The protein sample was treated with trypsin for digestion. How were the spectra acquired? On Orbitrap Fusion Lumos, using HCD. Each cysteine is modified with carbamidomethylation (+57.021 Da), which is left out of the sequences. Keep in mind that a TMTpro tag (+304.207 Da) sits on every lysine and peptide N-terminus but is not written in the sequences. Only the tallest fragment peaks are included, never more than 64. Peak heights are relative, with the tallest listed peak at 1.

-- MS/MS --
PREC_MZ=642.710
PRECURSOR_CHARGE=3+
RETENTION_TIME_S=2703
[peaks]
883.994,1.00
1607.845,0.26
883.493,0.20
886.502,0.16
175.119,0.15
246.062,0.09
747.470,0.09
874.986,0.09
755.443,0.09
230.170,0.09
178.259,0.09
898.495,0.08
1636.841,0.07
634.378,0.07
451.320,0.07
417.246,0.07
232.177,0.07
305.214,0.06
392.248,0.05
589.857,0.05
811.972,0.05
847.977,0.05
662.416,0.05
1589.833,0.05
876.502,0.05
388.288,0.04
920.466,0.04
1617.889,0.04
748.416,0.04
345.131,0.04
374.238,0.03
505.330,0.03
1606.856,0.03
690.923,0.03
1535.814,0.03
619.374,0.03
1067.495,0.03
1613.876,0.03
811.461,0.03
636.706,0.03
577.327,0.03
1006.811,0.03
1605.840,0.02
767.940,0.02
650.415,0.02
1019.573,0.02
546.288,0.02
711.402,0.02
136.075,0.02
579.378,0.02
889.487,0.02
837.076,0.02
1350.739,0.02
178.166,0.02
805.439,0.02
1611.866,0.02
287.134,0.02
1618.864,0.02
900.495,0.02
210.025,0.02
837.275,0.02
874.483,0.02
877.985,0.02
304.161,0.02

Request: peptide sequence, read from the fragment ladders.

With m/z 642.710 and charge 3+, the precursor has a neutral mass of 1925.108 Da.

y series, C-terminal residue first, counted from water plus a proton (19.018):
y1 175.119: +156.101 = R
y2 304.161: +129.042 = E
y3 417.246: +113.085 = L/I
y4 546.288: +129.042 = E
Difference between MH+ and the last y ion: 1379.83 = residues left unassigned

b ladder (N-terminus first), start = proton (1.007):
b1 392.248: +391.241 = S with the terminal +304.21
b2 505.330: +113.082 = L/I
b3 619.374: +114.044 = N
b4 748.416: +129.042 = E

b 748.416 plus y 546.288 differs from the neutral mass plus two protons by 632.42 = residues left unassigned

The steps fix SLNE<gap 632.42>ELER, where a mass stands for residues that they leave open. I and L are not distinguished.

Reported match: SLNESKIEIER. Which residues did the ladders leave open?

SK[TMTpro]I accounts for the 632.42 gap (calc. 632.418).
Peptide mass: 1925.108 Da (calculated).

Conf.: very strong
Annotation: 175.119: y1 | 755.443: b8^2+ | 634.378: b6^2+ | 417.246: y3 | 305.214: whole tag | 392.248: b1 | 589.857: y7^2+ | 876.502: b10^2+ | 748.416: b4 | 505.330: b2 | 690.923: b7^2+ | 619.374: b3 | 636.706: precursor-H2O^3+ | 767.940: y10^2+ | 546.288: y4 | 711.402: y9^2+ | 287.134: y2-NH3 | 304.161: y2